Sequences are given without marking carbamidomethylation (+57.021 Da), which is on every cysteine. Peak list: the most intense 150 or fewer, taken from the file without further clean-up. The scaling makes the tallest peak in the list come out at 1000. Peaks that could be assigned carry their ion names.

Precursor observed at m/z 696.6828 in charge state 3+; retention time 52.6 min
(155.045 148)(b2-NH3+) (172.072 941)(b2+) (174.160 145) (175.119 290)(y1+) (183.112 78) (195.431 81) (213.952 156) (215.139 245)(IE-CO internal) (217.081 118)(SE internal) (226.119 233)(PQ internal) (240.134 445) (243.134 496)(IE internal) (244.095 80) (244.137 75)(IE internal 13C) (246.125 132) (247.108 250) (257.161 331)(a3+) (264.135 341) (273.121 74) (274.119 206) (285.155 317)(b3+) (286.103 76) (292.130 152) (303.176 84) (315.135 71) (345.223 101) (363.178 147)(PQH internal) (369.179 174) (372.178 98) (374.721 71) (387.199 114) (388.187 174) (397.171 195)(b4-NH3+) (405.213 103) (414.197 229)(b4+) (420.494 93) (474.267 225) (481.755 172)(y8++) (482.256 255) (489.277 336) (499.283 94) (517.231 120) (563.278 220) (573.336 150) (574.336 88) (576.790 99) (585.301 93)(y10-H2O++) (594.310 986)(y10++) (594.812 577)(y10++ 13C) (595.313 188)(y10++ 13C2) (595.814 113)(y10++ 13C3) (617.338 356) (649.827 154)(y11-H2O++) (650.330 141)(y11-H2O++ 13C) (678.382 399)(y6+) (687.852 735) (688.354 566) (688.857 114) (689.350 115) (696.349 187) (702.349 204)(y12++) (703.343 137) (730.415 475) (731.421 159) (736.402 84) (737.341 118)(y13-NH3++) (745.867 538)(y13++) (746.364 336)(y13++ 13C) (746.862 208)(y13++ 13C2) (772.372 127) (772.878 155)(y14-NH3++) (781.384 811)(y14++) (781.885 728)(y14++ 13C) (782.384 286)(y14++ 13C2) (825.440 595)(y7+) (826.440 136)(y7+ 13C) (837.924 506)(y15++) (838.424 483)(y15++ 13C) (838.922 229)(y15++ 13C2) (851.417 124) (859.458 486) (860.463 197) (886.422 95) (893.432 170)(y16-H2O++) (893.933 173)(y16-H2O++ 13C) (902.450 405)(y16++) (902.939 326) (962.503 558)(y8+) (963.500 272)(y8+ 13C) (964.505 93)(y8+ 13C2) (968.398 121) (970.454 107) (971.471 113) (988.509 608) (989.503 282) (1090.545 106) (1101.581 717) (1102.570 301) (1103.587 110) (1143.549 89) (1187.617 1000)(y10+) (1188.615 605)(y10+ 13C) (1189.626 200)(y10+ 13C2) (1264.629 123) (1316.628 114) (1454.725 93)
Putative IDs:
- GNIELASSEPQHFTTTVTR [0.99]
Mods: none
Chemical formula: C89H142N26O32
Explained intensity: 56%
Backbone bonds with an ion: 11 of 18
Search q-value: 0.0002
Organism: Homo sapiens
Order not shown by the fragments: G1-N2, S8-E9, P10-Q11, T14-T18

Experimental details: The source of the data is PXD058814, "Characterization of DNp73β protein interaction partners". The sample analysed here came from Homo sapiens. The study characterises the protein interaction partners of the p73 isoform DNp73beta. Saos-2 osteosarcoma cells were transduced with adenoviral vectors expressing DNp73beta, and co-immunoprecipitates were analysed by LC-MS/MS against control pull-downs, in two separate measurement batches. Peptides were generated by digestion with trypsin. The fragmentation method was HCD, and the measurements were made on Q Exactive HF.